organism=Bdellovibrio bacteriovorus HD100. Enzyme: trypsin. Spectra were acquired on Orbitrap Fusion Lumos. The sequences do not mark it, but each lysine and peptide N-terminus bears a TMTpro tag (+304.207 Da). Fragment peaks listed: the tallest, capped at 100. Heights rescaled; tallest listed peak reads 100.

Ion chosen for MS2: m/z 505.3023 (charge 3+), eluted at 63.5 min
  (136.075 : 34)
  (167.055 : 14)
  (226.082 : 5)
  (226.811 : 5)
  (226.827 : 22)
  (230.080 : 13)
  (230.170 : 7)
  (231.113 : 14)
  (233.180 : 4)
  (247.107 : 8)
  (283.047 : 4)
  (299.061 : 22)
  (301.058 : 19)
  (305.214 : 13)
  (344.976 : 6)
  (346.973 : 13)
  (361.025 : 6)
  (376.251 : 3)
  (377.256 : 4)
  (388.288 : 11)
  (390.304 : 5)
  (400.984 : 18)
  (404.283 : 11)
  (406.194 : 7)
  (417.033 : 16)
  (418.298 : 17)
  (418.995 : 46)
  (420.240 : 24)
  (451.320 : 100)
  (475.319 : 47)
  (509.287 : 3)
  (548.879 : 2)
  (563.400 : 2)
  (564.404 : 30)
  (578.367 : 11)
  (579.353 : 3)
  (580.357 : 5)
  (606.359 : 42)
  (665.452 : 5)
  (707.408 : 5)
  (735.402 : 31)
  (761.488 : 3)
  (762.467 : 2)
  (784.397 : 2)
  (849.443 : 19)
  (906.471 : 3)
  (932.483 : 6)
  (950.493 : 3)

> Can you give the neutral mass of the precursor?
1512.885 Da = 3 × (m/z − 1.00728).

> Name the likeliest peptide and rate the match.
LGMENTLK (99%)

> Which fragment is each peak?
* 305.214 = tag ion
* 390.304 = a1
* 418.298 = b1
* 451.320 = y1
* 475.319 = b2
* 564.404 = y2
* 578.367 = a3
* 606.359 = b3
* 665.452 = y3
* 707.408 = a4
* 735.402 = b4
* 761.488 = y4-H2O
* 762.467 = y4-NH3
* 849.443 = b5
* 932.483 = b6-H2O
* 950.493 = b6

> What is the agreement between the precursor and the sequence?
Theory gives m/z 505.3016; the error is then +1.3 ppm.

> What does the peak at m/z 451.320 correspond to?
That peak, m/z 451.320, is y1: the last residue (K), charge 1+.

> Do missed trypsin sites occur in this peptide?
Missed cleavages: none.